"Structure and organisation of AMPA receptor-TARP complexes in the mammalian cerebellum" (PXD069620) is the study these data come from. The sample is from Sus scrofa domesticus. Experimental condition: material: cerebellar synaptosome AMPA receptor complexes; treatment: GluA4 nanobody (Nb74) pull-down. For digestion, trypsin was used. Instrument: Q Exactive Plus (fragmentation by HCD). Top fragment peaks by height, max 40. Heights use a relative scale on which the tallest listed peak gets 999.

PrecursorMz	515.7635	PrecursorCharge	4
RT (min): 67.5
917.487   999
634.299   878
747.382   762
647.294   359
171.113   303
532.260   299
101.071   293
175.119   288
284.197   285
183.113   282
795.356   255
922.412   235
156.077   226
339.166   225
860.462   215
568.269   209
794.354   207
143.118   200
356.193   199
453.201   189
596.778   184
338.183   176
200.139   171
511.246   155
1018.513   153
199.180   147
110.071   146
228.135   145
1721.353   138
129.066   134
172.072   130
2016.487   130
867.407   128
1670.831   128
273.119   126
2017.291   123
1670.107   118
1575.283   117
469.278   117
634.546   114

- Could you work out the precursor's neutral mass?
  It comes to 2059.025 Da, via (m/z − 1.00728) × 4.

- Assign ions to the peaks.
  101.071: a1
110.071: Imm-H
175.119: y1
200.139: a2
228.135: b2
273.119: TGN internal
338.183: b3-H2O
339.166: b3-NH3
356.193: b3
453.201: y7-NH3++
469.278: b4
511.246: y8++
532.260: y4
568.269: y9++
596.778: y10++
647.294: y5
794.354: y6
922.412: y7

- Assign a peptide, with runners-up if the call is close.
  QVQIQGLTGNVQFDHYGR, very high, 99%

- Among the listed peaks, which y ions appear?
  y1, y4, y5, y6, y7, y8, y9 and y10.

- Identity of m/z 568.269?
  The signal at m/z 568.269 is annotated y9++: the last 9 residues (NVQFDHYGR), charge 2+.

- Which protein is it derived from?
  Glutamate receptor (A0A480ECV5), residues 351 to 368 (not unique: other genes encoding it, 6).